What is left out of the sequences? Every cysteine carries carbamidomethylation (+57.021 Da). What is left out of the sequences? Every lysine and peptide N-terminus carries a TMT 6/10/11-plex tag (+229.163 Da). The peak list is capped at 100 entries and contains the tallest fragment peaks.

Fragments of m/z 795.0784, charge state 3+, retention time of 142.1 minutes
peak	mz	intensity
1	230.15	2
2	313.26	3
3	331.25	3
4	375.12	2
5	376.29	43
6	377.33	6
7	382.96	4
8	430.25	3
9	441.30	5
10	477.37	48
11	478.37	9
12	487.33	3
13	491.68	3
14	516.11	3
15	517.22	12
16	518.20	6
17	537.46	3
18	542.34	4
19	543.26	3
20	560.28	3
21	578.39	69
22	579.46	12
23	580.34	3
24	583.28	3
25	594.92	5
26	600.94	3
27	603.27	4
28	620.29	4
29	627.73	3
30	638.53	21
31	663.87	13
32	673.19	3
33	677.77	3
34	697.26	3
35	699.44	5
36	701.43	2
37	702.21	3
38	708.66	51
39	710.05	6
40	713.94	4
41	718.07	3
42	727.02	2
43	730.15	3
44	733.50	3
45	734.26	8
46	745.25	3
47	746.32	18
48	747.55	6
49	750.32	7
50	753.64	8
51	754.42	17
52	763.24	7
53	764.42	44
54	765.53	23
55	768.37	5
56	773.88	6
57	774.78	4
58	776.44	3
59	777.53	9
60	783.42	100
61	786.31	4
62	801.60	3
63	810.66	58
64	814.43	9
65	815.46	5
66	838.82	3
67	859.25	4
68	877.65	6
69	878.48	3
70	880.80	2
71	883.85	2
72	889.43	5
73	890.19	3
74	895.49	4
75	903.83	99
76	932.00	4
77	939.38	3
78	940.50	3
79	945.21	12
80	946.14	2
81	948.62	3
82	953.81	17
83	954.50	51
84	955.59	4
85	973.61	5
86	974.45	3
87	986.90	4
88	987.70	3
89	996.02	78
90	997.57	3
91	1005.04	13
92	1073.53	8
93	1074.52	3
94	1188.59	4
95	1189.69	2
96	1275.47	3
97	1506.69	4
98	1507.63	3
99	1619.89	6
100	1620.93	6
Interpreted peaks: y1 +K 376.29, y2 +T 477.37, y3 +T 578.39, y4 +W 764.42, y5 +L 877.65, y6 +A 948.62, b1 +T 331.25, b2 +W 517.22, b4 +PS 701.43, b5 +L 814.43, b7 +CV 1073.53, b8 +D 1188.59, b8^2 594.92, b9^2 +S 638.53, b11 +CA 1506.69, b11^2 753.64, b12 +L 1619.89, b12^2 810.66, b13^2 +W 903.83, b14^2 +T 953.81, b14-H2O^2 945.21, y1 13C 377.33, y2 13C 478.37, y3 13C 579.46, y4 13C 765.53, b5 13C 815.46, y5 13C 878.48, b7 13C 1074.52, b8 13C 1189.69, b11 13C 1507.63, b12 13C 1620.93
Suggested sequence: TWPSLCVDSCALWTTK (0.99)
Theoretical neutral mass: 2382.2118 Da; Backbone bonds with an ion: 13 of 15; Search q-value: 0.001; From protein: Tenascin (PAPYR_951, A0ABQ8UT77); Observed mass: 2382.213 Da; Termini: one end was not made by the enzyme; Stretches of unproven order: P3-S4, C6-V7

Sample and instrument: The sample was obtained from Paratrimastix pyriformis. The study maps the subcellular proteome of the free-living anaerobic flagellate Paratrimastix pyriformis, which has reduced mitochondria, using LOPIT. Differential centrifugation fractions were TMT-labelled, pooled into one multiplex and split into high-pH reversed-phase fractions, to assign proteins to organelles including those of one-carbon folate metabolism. Conditions of this sample: material: cells; tmt channels: differential centrifugation subcellular fractions (LOPIT). Digestion: trypsin. Setup: Orbitrap Fusion, CID. Fragments were measured at unit resolution, so match them within 0.5 m/z.